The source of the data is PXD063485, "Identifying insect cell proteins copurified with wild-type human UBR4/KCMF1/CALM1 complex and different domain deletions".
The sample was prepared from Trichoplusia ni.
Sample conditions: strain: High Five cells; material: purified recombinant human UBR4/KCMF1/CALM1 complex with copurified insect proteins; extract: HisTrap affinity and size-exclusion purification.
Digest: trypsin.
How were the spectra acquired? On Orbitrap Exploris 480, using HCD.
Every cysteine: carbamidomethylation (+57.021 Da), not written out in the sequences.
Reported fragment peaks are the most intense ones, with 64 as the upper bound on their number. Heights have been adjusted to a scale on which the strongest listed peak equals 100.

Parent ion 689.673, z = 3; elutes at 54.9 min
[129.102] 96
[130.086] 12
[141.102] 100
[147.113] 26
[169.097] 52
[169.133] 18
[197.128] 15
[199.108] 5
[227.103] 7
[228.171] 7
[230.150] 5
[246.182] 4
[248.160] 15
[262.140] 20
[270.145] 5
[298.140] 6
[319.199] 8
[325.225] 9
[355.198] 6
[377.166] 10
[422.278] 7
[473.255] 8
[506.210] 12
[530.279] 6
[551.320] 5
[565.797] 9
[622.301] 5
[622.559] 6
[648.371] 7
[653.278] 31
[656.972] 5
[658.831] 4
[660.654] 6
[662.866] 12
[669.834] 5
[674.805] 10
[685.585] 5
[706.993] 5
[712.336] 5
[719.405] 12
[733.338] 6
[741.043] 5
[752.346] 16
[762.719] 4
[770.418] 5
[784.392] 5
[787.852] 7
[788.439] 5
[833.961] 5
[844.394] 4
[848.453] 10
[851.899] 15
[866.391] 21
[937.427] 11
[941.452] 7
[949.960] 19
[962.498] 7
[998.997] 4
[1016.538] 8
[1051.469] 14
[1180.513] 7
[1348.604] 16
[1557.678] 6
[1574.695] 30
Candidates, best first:
* APPVKPEPAENANVFEDDK (prob. 0.99)
Explained intensity: 79% | Backbone bonds with an ion: 14 of 18 | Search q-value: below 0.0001 | Order not fixed by the main ion series: A1-P2, P3-V4, P6-E7, P8-A9
Identified fragments: a2 141.102, y1-H2O 129.102, b2 169.097, y5 653.278, y14 1574.695, y1 147.113, y7 866.391, y2 262.140, y17++ 949.960, internal PV-CO 169.133, y12 1348.604, y6 752.346, y15++ 851.899, internal PV 197.128, y9 1051.469, y4 506.210, y1-NH3 130.086, b7 719.405, y8 937.427, y3 377.166, y12++ 674.805, b11++ 565.797, internal PVK 325.225, b10 1016.538, internal PPVKPE 648.371, y17-NH3++ 941.452, y14++ 787.852, internal PE 227.103, internal PPVK 422.278, internal VK 228.171, y10 1180.513, y14-NH3 1557.678, internal KPE 355.198, internal EPA 298.140, internal PVKPE 551.320, internal PE-CO 199.108